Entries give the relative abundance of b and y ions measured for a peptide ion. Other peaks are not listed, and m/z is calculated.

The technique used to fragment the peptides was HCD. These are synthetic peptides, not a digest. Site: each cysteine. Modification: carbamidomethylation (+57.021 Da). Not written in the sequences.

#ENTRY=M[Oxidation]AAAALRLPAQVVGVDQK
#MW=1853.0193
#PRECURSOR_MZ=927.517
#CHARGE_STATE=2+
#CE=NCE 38
Ion m/z, I(rel), label
546.288, 1.00, y5+
275.171, 0.88, y2+
147.113, 0.85, y1+
390.198, 0.84, y3+
219.080, 0.80, b2+
290.117, 0.66, b3+
1110.609, 0.60, b11+
645.357, 0.51, y6+
982.550, 0.32, b10+
555.808, 0.31, b11++
744.425, 0.24, y7+
701.376, 0.24, b7+
605.342, 0.18, b12++

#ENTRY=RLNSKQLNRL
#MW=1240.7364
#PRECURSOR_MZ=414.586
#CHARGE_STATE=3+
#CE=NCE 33
Ion m/z, I(rel), label
515.330, 1.00, y4+
643.389, 0.96, y5+
402.246, 0.76, y3+
471.267, 0.59, b4+
599.362, 0.56, b5+
384.235, 0.47, b3+
364.214, 0.22, b6++
270.192, 0.15, b2+
288.203, 0.07, y2+
771.484, 0.03, y6+
300.185, 0.03, b5++
727.421, 0.03, b6+
420.756, 0.03, b7++
386.245, 0.03, y6++
132.102, 0.02, y1+
486.783, 0.01, y8++
477.778, 0.01, b8++
858.516, 0.01, y7+
972.559, 0.01, y8+
429.761, 0.01, y7++
258.169, 0.01, y4++
543.325, 0.01, y9++
192.621, 0.01, b3++
236.137, 0.01, b4++
555.828, 0.01, b9++

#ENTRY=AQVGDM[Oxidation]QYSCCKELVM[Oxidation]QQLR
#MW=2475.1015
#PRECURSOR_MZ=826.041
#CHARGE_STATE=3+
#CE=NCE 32
Ion m/z, I(rel), label
200.103, 1.00, b2+
1089.476, 0.35, y17++
1139.010, 0.19, y18++
691.356, 0.17, y5+
865.905, 0.14, y13++
1032.551, 0.14, y8+
790.424, 0.14, y6+
784.373, 0.11, y12++
903.508, 0.11, y7+
1003.452, 0.10, y15++
299.171, 0.10, b3+
175.119, 0.09, y1+
544.320, 0.09, y4+
416.262, 0.06, y3+
1567.739, 0.06, y12+
929.934, 0.06, y14++
740.857, 0.05, y11++
660.842, 0.04, y10++
1320.676, 0.04, y10+
288.203, 0.04, y2+
1060.965, 0.04, y16++
1160.646, 0.04, y9+
1480.707, 0.03, y11+
909.377, 0.02, b8+
580.826, 0.02, y9++
1730.802, 0.02, y13+
618.255, 0.01, b6+

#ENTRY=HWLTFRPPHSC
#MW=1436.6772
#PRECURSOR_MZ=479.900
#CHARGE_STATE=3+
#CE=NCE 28
Ion m/z, I(rel), label
179.048, 1.00, y1+
266.081, 0.90, y2+
324.146, 0.89, b2+
586.809, 0.70, b9++
421.227, 0.42, b6++
557.777, 0.39, y9++
597.245, 0.35, y5+
650.816, 0.30, y10++
469.753, 0.28, b7++
1001.462, 0.23, y8+
900.414, 0.14, y7+
1035.552, 0.13, b8+
630.325, 0.13, b10++
437.230, 0.11, b3+
685.346, 0.11, b5+
841.447, 0.09, b6+

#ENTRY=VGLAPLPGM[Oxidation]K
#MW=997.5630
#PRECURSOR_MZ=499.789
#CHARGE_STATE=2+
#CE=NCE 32
Ion m/z, I(rel), label
448.222, 1.00, y4+
658.359, 0.79, y6+
270.181, 0.55, b3+
729.396, 0.22, y7+
329.683, 0.22, y6++
899.502, 0.12, y9+
157.097, 0.10, b2+
341.218, 0.09, b4+
561.307, 0.06, y5+
365.202, 0.05, y7++
842.480, 0.03, y8+
294.148, 0.03, y2+
351.170, 0.02, y3+
147.113, 0.01, y1+
438.271, 0.01, b5+
551.355, 0.01, b6+
281.157, 0.01, y5++
450.255, 0.01, y9++
852.465, 0.01, b9+

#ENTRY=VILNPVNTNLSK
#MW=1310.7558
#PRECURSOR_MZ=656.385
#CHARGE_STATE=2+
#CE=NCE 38
Ion m/z, I(rel), label
213.160, 1.00, b2+
872.484, 0.84, y8+
676.362, 0.47, y6+
436.745, 0.25, y8++
562.320, 0.20, y5+
986.527, 0.19, y9+
775.431, 0.18, y7+
461.272, 0.17, y4+
234.145, 0.15, y2+
1099.611, 0.12, y10+
326.244, 0.11, b3+
347.229, 0.09, y3+
147.113, 0.07, y1+
440.287, 0.03, b4+
537.340, 0.01, b5+

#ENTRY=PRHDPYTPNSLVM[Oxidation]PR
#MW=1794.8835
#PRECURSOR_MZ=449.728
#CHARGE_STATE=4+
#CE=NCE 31
Ion m/z, I(rel), label
518.276, 1.00, y4+
419.207, 0.40, y3+
506.247, 0.39, b4+
434.209, 0.36, b7++
539.757, 0.29, b9++
272.172, 0.28, y2+
867.411, 0.25, b7+
253.627, 0.24, b4++
583.273, 0.21, b10++
175.119, 0.19, y1+
766.363, 0.13, b6+
383.685, 0.11, b6++
631.360, 0.10, y5+
254.161, 0.09, b2+
718.392, 0.08, y6+
482.735, 0.07, b8++
603.300, 0.06, b5+
389.184, 0.06, b10+++
259.641, 0.05, y4++
302.154, 0.05, b5++
391.220, 0.05, b3+
639.815, 0.02, b11++
832.435, 0.02, y7+
196.114, 0.01, b3++

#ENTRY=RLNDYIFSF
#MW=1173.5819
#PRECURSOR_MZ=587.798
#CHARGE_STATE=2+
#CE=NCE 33
Ion m/z, I(rel), label
775.410, 1.00, b6+
662.326, 0.63, b5+
253.118, 0.61, y2+
166.086, 0.58, y1+
922.478, 0.55, b7+
499.262, 0.46, b4+
1009.510, 0.14, b8+
400.187, 0.04, y3+
384.235, 0.02, b3+
331.666, 0.01, b5++
505.259, 0.01, b8++

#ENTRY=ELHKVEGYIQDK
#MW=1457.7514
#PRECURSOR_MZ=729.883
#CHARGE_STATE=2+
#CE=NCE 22
Ion m/z, I(rel), label
608.820, 1.00, y10++
951.478, 0.43, y8+
852.410, 0.32, y7+
1079.573, 0.31, y9+
380.193, 0.28, b3+
665.362, 0.27, y11++
508.288, 0.27, b4+
723.367, 0.25, y6+
607.356, 0.24, b5+
736.399, 0.23, b6+
656.830, 0.22, b11++
262.140, 0.14, y2+
390.198, 0.13, y3+
666.346, 0.12, y5+
147.113, 0.11, y1+
1312.653, 0.10, b11+
956.484, 0.09, b8+
1069.568, 0.09, b9+
1197.626, 0.08, b10+
503.282, 0.08, y4+
397.214, 0.06, b7++

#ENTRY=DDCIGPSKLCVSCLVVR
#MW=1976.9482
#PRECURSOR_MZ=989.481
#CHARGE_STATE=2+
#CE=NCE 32
Ion m/z, I(rel), label
391.092, 1.00, b3+
737.897, 0.77, y13++
1105.586, 0.76, y9+
992.502, 0.69, y8+
874.454, 0.63, y15++
709.386, 0.55, y12++
733.403, 0.49, y6+
175.119, 0.49, y1+
1474.787, 0.48, y13+
794.439, 0.25, y14++
1417.765, 0.25, y12+
646.370, 0.20, y5+
931.968, 0.17, y16++
832.471, 0.17, y7+
561.197, 0.15, b5+
1233.681, 0.13, y10+
986.461, 0.13, b9+
617.344, 0.10, y10++